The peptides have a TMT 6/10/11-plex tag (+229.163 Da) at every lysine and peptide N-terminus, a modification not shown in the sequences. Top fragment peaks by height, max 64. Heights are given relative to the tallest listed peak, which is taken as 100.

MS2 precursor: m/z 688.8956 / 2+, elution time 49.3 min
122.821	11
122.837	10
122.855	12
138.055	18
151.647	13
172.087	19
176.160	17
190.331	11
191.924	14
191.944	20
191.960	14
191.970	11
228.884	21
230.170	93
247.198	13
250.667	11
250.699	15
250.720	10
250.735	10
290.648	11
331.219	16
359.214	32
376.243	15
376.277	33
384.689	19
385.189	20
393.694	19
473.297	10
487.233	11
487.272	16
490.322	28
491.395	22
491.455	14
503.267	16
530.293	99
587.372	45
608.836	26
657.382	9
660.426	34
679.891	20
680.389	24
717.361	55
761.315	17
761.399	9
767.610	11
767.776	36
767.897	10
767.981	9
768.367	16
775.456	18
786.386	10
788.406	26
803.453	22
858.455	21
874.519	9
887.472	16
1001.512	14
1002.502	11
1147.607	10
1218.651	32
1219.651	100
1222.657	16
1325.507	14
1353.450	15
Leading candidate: GSEVDAVNK - 0.99
Formula: C53[13C]8H103N13[15N]2O20; Calculated monoisotopic mass: 1375.7713 Da; Mass error: +3.9 ppm; Matched intensity: 29%; Bonds covered: 6 of 8; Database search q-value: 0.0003; Order not fixed by the main ion series: G1-E3
Peaks accounted for:
230.170 → cleaved tag
376.277 → y1
473.297 → y2-17
490.322 → y2
503.267 → b3
660.426 → y4
679.891 → prec-18(2+)
680.389 → prec-17(2+)
717.361 → b5
775.456 → y5
788.406 → b6
874.519 → y6
887.472 → b7
1001.512 → b8

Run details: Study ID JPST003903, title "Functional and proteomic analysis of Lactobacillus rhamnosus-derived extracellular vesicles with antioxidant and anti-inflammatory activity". Sampled organism(s): Lacticaseibacillus rhamnosus. Sample details: strain: BS-Pro-8 (KCTC 15876BP); material: bacterial vesicles (extracellular vesicles and cell-derived vesicles, pooled); method: TMT 6-plex, nano-LC C18, Orbitrap Exploris 480; tmt channels: extracellular vesicles and cell-derived vesicles. Digested with trypsin. Ions fragmented via HCD.